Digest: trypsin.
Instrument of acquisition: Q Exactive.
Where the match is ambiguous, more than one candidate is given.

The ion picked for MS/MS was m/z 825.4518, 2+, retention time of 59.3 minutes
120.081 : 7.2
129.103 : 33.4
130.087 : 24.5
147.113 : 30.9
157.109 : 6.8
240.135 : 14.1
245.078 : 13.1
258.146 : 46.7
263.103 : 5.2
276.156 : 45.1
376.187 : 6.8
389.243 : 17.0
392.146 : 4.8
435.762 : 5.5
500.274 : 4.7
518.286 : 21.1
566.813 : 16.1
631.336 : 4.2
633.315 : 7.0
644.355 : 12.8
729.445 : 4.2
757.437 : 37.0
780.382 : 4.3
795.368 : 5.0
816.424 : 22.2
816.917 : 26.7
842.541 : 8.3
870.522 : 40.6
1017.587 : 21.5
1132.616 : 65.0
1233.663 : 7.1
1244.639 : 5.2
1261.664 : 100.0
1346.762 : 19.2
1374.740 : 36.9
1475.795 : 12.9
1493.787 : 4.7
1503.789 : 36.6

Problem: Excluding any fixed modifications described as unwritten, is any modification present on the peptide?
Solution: Modifications to report: none.

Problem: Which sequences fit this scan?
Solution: RPYQVILFDEIEK
Conf.: 99%

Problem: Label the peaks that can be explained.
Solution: y1 147.113; y2 276.156; y3 389.243; y4 518.286; y5 633.315; y6 780.382; y10 1233.663; y12 1493.787; b5 644.355; b6 757.437; b7 870.522; b7++ 435.762; b8 1017.587; b9 1132.616; b9++ 566.813; b10 1261.664; b10++ 631.336; b11 1374.740; b12 1503.789; y1-H2O 129.103; y1-NH3 130.087; y2-H2O 258.146; y4-H2O 500.274; y12-H2O 1475.795; b10-NH3 1244.639; a6 729.445; internal DE 245.078; internal FD 263.103; internal LFD 376.187; internal FDE 392.146; imm F 120.081

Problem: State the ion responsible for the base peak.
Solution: At m/z 1261.664 the ion is b10, which denotes the first 10 residues (RPYQVILFDE), charge 1+.